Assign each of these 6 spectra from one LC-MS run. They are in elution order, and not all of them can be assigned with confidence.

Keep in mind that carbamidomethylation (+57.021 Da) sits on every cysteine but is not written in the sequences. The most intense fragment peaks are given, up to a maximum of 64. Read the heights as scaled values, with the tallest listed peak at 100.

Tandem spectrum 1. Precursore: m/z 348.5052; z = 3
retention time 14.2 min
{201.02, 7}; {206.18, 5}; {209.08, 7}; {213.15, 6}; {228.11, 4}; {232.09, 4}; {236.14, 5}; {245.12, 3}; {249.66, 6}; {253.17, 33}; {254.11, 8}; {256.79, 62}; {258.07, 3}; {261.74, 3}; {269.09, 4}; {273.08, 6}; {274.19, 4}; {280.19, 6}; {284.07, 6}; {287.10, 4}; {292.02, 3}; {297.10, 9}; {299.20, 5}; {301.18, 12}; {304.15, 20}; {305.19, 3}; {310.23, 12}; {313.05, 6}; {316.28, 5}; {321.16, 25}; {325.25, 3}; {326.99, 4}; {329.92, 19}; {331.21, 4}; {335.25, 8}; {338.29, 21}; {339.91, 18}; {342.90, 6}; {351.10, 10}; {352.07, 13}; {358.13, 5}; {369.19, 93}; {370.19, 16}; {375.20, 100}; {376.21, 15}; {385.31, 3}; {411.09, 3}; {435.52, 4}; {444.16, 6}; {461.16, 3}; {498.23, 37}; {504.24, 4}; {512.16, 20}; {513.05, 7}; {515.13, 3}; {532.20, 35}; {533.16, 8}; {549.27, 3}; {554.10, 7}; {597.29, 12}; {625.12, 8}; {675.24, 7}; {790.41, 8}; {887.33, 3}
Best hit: RPDYHAER (firm, 99%)
Intensity explained: 58% | Neutral mass: 1042.494 Da
Fragment assignments: 375.20 y3 | 369.19 b3 | 256.79 y4^2 | 532.20 b4 | 338.29 y5^2 | 512.16 y4 | 304.15 y2 | 370.19 b3 13C | 376.21 y3 13C | 352.07 b3-NH3 | 351.10 b3-H2O | 533.16 b4 13C | 790.41 y6 | 335.25 b5^2 | 675.24 y5 | 513.05 y4 13C | 444.16 y7^2 | 358.13 y3-NH3 | 236.14 b2-H2O | 287.10 y2-NH3 | 887.33 y7

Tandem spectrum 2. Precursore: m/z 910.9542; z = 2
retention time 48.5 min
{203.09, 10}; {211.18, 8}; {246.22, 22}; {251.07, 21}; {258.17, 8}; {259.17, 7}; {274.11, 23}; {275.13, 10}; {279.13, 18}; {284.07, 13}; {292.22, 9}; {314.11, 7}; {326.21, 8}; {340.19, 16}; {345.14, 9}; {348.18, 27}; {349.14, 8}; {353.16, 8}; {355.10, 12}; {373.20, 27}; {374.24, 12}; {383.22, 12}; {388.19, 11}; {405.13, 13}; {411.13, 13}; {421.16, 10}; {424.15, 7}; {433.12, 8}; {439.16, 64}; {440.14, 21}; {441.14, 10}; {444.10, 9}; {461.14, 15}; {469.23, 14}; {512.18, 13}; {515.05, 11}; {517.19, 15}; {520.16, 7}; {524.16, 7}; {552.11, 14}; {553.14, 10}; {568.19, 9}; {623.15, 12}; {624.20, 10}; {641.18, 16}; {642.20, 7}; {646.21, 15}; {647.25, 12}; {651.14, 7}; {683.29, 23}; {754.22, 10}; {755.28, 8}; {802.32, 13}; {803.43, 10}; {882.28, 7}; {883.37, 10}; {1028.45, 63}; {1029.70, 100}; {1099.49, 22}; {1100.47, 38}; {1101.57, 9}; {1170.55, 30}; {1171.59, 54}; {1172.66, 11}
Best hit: FMCLVAAPEGVEELQK (firm, 99%)
Intensity explained: 34% | Neutral mass: 1819.894 Da
Fragment assignments: 439.16 b3 | 1028.45 y9 | 1170.55 y11 | 1099.49 y10 | 251.07 a2 | 440.14 b3 13C | 279.13 b2 | 517.19 y4 | 646.21 y5 | 552.11 b4 | 802.32 y7 | 411.13 a3 | 623.15 a5 | 388.19 y3 | 421.16 b3-H2O | 275.13 y2 | 524.16 a4 | 651.14 b5

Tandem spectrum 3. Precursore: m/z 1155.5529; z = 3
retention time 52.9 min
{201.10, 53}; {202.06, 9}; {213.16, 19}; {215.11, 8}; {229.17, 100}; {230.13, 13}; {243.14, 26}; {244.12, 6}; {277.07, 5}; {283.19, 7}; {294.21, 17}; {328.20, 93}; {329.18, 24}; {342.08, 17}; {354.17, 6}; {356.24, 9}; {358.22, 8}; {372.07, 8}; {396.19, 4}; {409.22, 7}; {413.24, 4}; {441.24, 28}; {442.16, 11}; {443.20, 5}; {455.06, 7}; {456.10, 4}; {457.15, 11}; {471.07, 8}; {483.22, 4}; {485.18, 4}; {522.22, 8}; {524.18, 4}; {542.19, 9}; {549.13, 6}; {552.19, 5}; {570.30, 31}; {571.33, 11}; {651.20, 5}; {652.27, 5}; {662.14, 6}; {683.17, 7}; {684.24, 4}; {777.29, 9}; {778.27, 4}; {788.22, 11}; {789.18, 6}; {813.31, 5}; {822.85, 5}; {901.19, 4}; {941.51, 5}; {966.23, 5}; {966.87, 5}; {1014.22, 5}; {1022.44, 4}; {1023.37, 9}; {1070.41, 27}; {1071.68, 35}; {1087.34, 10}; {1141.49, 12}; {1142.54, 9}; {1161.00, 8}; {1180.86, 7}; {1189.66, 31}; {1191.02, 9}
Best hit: DIVLELEEM[Oxidation]GFEIEASHHEVAPGQHEIDFK (firm, 99%)
Intensity explained: 53% | Neutral mass: 3463.637 Da
Fragment assignments: 229.17 b2 | 328.20 b3 | 201.10 a2 | 570.30 b5 | 441.24 b4 | 1070.41 y9 | 294.21 y2 | 1141.49 y10 | 571.33 b5 13C | 442.16 b4 13C | 788.22 y6 | 1087.34 y19^2 | 1142.54 y10 13C | 522.22 y4 | 409.22 y3 | 789.18 y6 13C | 651.20 y5 | 552.19 b5-H2O | 941.51 b8 | 1022.44 y18^2

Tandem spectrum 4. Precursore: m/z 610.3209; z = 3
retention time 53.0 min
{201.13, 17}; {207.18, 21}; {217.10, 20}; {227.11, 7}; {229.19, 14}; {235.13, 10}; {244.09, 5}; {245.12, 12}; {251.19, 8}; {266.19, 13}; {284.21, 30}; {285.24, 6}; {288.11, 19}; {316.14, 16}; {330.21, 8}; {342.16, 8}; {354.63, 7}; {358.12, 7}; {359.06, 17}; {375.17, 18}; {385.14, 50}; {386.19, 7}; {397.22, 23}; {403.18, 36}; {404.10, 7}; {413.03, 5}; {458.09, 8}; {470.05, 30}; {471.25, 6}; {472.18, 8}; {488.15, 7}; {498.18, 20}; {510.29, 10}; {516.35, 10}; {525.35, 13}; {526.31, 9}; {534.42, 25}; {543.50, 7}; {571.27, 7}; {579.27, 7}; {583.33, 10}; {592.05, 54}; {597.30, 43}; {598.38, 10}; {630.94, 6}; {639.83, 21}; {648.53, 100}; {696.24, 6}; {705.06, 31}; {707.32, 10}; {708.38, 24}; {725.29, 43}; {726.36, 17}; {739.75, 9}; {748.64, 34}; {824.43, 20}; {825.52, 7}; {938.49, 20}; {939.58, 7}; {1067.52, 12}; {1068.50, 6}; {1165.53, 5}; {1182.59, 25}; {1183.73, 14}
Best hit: EGFSLLDENVQSILHK (firm, 99%)
Intensity explained: 60% | Neutral mass: 1827.941 Da
Fragment assignments: 648.53 y11^2 | 592.05 y10^2 | 725.29 y6 | 597.30 y5 | 403.18 b4-H2O | 748.64 y13^2 | 705.06 y12^2 | 284.21 y2 | 470.05 y8^2 | 534.42 y9^2 | 1182.59 y10 | 397.22 y3 | 938.49 y8 | 824.43 y7 | 726.36 y6 13C | 316.14 b3-H2O | 1183.73 y10 13C | 266.19 y2-H2O | 525.35 y9-H2O^2 | 1067.52 y9 | 598.38 y5 13C | 510.29 y4 | 939.58 y8 13C | 825.52 y7 13C | 404.10 b4-H2O 13C | 579.27 y5-H2O | 1068.50 y9 13C | 1165.53 y10-NH3

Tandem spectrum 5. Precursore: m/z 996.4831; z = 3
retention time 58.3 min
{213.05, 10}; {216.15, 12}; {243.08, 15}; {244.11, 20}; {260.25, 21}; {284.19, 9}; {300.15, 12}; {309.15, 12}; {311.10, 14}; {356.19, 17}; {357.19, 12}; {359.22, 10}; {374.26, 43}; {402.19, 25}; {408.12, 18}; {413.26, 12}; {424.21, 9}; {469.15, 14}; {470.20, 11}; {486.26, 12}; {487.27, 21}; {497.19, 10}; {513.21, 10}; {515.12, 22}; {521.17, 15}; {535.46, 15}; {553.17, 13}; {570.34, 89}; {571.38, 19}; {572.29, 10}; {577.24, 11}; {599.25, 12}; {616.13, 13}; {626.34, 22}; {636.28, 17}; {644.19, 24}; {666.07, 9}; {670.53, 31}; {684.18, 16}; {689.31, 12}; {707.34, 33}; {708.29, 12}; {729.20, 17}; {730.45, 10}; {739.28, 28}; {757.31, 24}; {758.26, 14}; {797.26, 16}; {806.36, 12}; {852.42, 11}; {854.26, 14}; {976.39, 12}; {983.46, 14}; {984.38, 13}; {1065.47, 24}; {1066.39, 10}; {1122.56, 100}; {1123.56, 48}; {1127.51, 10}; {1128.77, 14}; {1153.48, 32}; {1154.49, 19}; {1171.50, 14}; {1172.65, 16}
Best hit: NGHVIYLDSATWYLSGGGLESMTQM[Oxidation]IK (fair, 80%) / NGHVIYLDSATWYLSGGGLESM[Oxidation]TQMIK (speculative, 5%)
Neutral mass: 2986.427 Da
Fragment assignments (top candidate): 1153.48 y10 | 260.25 y2 | 1154.49 y10 13C | 408.12 b4 | 636.28 y5 | 684.18 b6 | 797.26 b7 | 243.08 y2-NH3 | 521.17 b5 | 854.26 y7 | 1171.50 b11 | 983.46 y8 | 309.15 b3

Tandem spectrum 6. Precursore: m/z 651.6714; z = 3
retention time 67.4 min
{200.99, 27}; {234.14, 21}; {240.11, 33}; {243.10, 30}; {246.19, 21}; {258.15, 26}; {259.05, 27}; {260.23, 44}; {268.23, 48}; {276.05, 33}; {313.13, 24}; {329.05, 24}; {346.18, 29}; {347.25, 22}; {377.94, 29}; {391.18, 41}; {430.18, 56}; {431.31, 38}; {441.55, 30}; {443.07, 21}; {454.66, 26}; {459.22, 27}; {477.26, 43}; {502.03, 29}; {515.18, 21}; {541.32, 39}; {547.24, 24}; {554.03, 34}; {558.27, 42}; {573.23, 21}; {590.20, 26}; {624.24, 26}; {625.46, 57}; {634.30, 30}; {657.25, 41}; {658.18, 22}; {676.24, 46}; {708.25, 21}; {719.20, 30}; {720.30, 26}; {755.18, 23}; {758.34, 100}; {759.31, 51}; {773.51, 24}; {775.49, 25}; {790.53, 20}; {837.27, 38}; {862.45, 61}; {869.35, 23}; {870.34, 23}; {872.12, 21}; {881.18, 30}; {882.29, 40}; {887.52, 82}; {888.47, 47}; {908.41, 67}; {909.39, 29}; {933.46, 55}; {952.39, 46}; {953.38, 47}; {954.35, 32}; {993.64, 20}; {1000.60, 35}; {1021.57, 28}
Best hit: FQDYAEQALETVQGLLK (firm, 99%)
Intensity explained: 38% | Neutral mass: 1951.992 Da
Fragment assignments: 758.34 y7 | 887.52 y8 | 430.18 y4 | 759.31 y7 13C | 953.38 b8 | 888.47 y8 13C | 260.23 y2 | 477.26 b8^2 | 558.27 y5 | 657.25 y6 | 391.18 b3 | 882.29 b7 | 1000.60 y9 | 554.03 b4 | 276.05 b2 | 954.35 b8 13C | 259.05 b2-NH3 | 258.15 b2-H2O | 658.18 y6 13C

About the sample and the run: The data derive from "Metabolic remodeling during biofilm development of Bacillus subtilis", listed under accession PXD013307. Source species: Bacillus subtilis subsp. subtilis NCIB 3610 = ATCC 6051 = DSM 10. Sample conditions: strain: NCIB 3610; material: pellicle biofilm cells; time: 32 h. enzyme=trypsin. The peptide ions were fragmented by HCD. Low-resolution MS/MS; allow 0.5 m/z on fragment masses.